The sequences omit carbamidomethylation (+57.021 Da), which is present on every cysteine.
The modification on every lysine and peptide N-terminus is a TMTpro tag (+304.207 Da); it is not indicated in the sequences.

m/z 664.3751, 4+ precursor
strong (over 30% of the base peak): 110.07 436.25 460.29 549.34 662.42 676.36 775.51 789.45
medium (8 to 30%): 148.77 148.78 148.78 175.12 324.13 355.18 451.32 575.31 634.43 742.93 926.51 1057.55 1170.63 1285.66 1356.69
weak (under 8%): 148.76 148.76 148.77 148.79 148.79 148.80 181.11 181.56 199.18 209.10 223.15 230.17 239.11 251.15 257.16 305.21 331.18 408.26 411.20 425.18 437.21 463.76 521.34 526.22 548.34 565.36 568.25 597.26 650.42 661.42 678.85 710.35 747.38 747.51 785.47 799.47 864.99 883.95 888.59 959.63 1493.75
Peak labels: 110.07 = imm. H | 175.12 = y1 | 181.11 = internal HA-CO | 209.10 = internal HA | 223.15 = internal HL-CO | 239.11 = internal TH | 251.15 = internal HL | 257.16 = y2-NH3 | 305.21 = cleaved tag | 324.13 = internal HAD | 408.26 = a1 | 411.20 = internal ATTH | 425.18 = internal THAD | 436.25 = b1 | 437.21 = internal HADI | 460.29 = y4 | 463.76 = y8^2+ | 521.34 = a2 | 549.34 = b2 | 575.31 = y5 | 634.43 = a3 | 662.42 = b3 | 676.36 = y6 | 678.85 = y12^2+ | 742.93 = b11^2+ | 747.38 = y13^2+ | 747.51 = a4 | 775.51 = b4 | 789.45 = y7 | 799.47 = b12^2+ | 864.99 = b13^2+ | 883.95 = y16^2+ | 888.59 = b5 | 926.51 = y8 | 959.63 = b6 | 1057.55 = y9 | 1170.63 = y10 | 1285.66 = y11 | 1356.69 = y12 | 1493.75 = y13
Peptide: MLLIIATTHADIMHLTDSVVR, very high
Modifications: only the fixed ones
Chemical formula: C111[13C]7H201N29[15N]2O33S2
Theoretical neutral mass: 2653.4620 Da
Bonds covered: 17 of 20
Protein: Nucleoporin NUP188 (NUP188, Q5SRE5)
Residues: 1109-1129
Protein's organism: Homo sapiens
Neutral mass: 2653.471 Da

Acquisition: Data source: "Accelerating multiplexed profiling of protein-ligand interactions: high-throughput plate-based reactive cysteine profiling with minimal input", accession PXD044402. Sample from Homo sapiens. Experimental condition: strain: HEK293T; material: cell lysate; extract: DBIA-labelled cysteine peptides, streptavidin enrichment. Protease used: trypsin. Data were collected with HCD fragmentation on Orbitrap Eclipse.